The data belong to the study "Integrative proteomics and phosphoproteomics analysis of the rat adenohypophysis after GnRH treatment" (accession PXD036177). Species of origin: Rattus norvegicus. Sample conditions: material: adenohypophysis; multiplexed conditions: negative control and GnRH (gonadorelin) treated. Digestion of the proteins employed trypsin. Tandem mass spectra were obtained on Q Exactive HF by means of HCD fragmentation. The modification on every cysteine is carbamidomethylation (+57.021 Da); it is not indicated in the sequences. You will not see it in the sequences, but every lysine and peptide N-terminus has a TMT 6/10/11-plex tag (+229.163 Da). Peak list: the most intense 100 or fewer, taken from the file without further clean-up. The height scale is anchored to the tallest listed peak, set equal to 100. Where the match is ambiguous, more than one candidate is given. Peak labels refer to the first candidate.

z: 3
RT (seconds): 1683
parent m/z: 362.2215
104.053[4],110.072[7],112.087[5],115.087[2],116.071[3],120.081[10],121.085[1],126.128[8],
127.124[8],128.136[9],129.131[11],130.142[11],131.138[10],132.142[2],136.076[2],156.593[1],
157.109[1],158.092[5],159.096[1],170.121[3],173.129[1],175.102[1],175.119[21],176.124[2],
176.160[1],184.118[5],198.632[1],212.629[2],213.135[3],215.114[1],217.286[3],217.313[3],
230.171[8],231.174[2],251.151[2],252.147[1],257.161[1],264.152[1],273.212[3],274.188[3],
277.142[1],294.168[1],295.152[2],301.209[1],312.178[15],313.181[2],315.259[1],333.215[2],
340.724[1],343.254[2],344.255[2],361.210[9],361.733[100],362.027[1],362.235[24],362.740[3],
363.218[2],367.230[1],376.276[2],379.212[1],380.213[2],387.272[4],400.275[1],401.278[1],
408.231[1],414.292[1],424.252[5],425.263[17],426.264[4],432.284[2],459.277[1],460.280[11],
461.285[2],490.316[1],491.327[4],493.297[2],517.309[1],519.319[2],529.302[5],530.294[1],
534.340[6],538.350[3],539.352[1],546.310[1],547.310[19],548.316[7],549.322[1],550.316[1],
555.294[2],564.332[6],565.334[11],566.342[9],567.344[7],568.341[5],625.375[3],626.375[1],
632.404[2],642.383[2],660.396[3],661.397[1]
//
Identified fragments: M immonium at 104.05 | H immonium at 110.07 | R-NH3 immonium at 112.09 | reporter at 126.13 | reporter at 127.12 | reporter at 128.14 | reporter at 129.13 | reporter at 130.14 | reporter at 131.14 | reporter isotope at 132.14 | y2²⁺ at 156.59 | y1-H2O at 157.11 | y1-NH3 at 158.09 | y1-NH3 isotope at 159.10 | y1 at 175.12 | y1 isotope at 176.12 | y3²⁺ at 213.14 | intact tag at 230.17 | intact tag isotope at 231.17 | IH internal at 251.15 | y2-H2O at 294.17 | y2-NH3 at 295.15 | y2 at 312.18 | y2 isotope at 313.18 | a1 at 333.22 | y3 at 425.26 | y3 isotope at 426.26 | a2 at 432.28 | b2 at 460.28 | b2 isotope at 461.29 | a3 at 519.32 | b3-H2O at 529.30 | y4 at 538.35 | y4 isotope at 539.35 | b3 at 547.31 | b3 isotope at 548.32 | b3 2nd isotope at 549.32 | y5 at 625.38 | y5 isotope at 626.38 | a4 at 632.40 | b4-H2O at 642.38 | b4 at 660.40 | b4 isotope at 661.40
Shortlist:
* MVSIIHR | 0.98
Modifications: only the fixed ones | Calculated mass: 1083.6426 Da | Bond coverage: 5 of 6 | Neutral mass: 1083.643 Da | Residues whose order the peaks leave open: M1-V2